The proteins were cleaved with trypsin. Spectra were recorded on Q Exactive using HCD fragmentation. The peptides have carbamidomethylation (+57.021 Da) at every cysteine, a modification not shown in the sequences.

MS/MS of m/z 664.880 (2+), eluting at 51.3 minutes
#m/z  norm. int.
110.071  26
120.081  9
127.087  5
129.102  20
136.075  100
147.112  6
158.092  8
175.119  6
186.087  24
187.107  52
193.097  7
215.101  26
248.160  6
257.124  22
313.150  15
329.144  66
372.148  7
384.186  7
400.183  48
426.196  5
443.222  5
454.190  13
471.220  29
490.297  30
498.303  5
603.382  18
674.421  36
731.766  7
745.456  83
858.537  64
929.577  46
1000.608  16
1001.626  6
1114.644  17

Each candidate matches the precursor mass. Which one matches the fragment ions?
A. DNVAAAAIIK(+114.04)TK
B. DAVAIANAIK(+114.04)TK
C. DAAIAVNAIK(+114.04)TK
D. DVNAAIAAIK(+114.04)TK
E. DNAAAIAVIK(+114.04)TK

D, sequence DVNAAIAAIK(+114.04)TK. How many b and y ions does each candidate match? 10 for A, 5 for B, 5 for C, 14 for D and 5 for E.

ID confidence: confident, 99%
Assignments:
- y6, 745.46
- b3, 329.14
- y7, 858.54
- a2, 187.11
- b4, 400.18
- y8, 929.58
- y5, 674.42
- y3, 490.30
- b5, 471.22
- b2, 215.10
- int NA, 186.09
- int NAA, 257.12
- y1-H2O, 129.10
- y4, 603.38
- y10, 1114.64
- y9, 1000.61
- b5-NH3, 454.19
- int NA-CO, 158.09
- y1, 147.11
- y2, 248.16
- a5, 443.22
- int AAIK(+114.04), 498.30